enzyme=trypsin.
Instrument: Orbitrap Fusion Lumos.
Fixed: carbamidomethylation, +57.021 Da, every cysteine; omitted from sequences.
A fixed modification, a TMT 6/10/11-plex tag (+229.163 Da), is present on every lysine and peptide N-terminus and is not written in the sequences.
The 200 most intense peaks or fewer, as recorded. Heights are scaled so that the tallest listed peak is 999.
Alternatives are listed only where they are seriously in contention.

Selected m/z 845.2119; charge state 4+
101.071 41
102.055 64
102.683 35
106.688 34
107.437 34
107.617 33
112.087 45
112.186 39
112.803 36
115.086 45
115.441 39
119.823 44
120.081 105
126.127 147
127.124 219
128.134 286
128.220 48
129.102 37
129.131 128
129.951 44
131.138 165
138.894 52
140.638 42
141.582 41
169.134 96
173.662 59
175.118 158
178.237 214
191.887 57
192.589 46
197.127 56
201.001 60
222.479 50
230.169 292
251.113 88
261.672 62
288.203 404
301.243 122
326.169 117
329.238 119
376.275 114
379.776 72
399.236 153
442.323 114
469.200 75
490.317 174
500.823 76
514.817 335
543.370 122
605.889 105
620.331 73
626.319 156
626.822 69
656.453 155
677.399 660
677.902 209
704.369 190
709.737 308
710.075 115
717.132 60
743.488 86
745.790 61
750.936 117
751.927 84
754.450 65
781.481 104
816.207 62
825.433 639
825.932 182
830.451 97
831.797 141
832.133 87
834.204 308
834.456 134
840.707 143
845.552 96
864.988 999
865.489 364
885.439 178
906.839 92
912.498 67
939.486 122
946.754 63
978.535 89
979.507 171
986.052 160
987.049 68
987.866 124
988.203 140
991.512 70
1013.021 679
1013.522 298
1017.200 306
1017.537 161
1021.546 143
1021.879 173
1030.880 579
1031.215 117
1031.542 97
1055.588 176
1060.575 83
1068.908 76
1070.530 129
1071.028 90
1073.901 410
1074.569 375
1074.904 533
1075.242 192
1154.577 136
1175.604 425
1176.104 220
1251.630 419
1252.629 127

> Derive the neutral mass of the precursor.
Using (m/z − 1.00728) × 4, the mass is 3376.818 Da.

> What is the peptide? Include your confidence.
VLTLSERPLDFLDLERPPATPQNEEIR
How sure: 0.99

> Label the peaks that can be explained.
101.071 -> imm(Q); 102.055 -> imm(E); 112.087 -> imm(R-NH3); 120.081 -> imm(F); 126.127 -> reporter ion; 127.124 -> reporter ion; 128.134 -> reporter ion; 129.131 -> reporter ion; 131.138 -> reporter ion; 175.118 -> y1; 230.169 -> cleaved tag; 288.203 -> y2; 301.243 -> a1; 326.169 -> int PLD; 329.238 -> b1; 399.236 -> y3-H2O; 442.323 -> b2; 469.200 -> int PQNE; 514.817 -> b7^2; 543.370 -> b3; 626.319 -> y11^2; 626.822 -> y11^2+i; 656.453 -> b4; 677.399 -> b10^2; 677.902 -> b10^2+i; 704.369 -> y12^2; 709.737 -> b16^3; 710.075 -> b16^3+i; 743.488 -> b5; 750.936 -> b11^2; 825.433 -> y14^2; 825.932 -> y14^2+i; 831.797 -> b20^3; 832.133 -> b20^3+i; 840.707 -> precursor-H2O^4; 864.988 -> b13^2; 865.489 -> b13^2+i; 885.439 -> y7; 906.839 -> b22^3; 939.486 -> y16^2; 979.507 -> y25^3; 986.052 -> b15^2; 987.866 -> b24^3; 988.203 -> b24^3+i; 1013.021 -> y17^2; 1013.522 -> y17^2+i; 1017.200 -> y26^3; 1017.537 -> y26^3+i; 1030.880 -> b25^3; 1031.215 -> b25^3+i; 1031.542 -> b25^3+2i; 1055.588 -> b16-NH3^2; 1070.530 -> y18^2; 1071.028 -> y18^2+i; 1154.577 -> y10; 1175.604 -> y20^2; 1176.104 -> y20^2+i; 1251.630 -> y11; 1252.629 -> y11+i

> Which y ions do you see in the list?
y1, y2, y7, y10, y11, y12, y14, y16, y17, y18, y20, y25 and y26.